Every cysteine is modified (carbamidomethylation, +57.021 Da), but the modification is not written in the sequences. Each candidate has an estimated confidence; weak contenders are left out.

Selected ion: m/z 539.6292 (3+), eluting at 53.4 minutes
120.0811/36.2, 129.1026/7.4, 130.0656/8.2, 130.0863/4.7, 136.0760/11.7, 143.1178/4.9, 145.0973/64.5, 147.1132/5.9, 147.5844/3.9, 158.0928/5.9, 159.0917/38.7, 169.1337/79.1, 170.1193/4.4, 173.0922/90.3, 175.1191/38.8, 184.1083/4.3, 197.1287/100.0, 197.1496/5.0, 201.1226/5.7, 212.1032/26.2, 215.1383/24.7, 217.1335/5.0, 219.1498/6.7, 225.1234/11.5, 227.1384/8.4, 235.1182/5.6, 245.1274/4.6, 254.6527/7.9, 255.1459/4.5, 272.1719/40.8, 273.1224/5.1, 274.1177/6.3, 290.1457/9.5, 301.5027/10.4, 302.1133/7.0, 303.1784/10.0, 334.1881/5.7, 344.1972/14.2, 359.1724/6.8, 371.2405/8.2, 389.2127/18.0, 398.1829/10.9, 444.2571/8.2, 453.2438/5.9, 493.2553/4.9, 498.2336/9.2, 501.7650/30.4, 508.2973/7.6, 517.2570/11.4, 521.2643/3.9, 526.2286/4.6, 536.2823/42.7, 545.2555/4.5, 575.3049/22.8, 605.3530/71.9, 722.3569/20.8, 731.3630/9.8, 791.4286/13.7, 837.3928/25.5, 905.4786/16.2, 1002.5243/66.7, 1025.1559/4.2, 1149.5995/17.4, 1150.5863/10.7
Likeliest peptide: TAVPVFPNWPHVPR (very high)
Chemical formula: C78H113N21O17
Theoretical neutral mass: 1615.8623 Da
Explained intensity: 74%
Bonds covered: 10 of 13
Observed mass: 1615.866 Da
What each peak is: 120.0811: F immonium | 145.0973: a(2) | 158.0928: y(1)-17 | 159.0917: W immonium | 169.1337: int VP-28 | 173.0922: b(2) | 175.1191: y(1) | 184.1083: int PN-28 | 197.1287: int VP | 212.1032: int PN | 217.1335: int FP-28 | 235.1182: int PH | 245.1274: int FP | 254.6527: y(4)^2+ | 255.1459: y(2)-17 | 272.1719: y(2) | 303.1784: y(5)^2+ | 334.1881: int PHV | 344.1972: int PVF | 359.1724: int FPN | 371.2405: y(3) | 398.1829: int PNW | 453.2438: y(7)^2+ | 493.2553: y(8)-17^2+ | 501.7650: y(8)^2+ | 508.2973: y(4) | 575.3049: y(9)^2+ | 605.3530: y(5) | 731.3630: int PNWPHV | 791.4286: y(6) | 905.4786: y(7) | 1002.5243: y(8) | 1149.5995: y(9)

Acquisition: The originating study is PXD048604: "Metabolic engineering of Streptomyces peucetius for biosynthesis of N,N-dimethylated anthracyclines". The specimen is from Streptomyces peucetius subsp. caesius. The proteins underwent trypsin digestion. Run on Q Exactive HF, fragmented with HCD.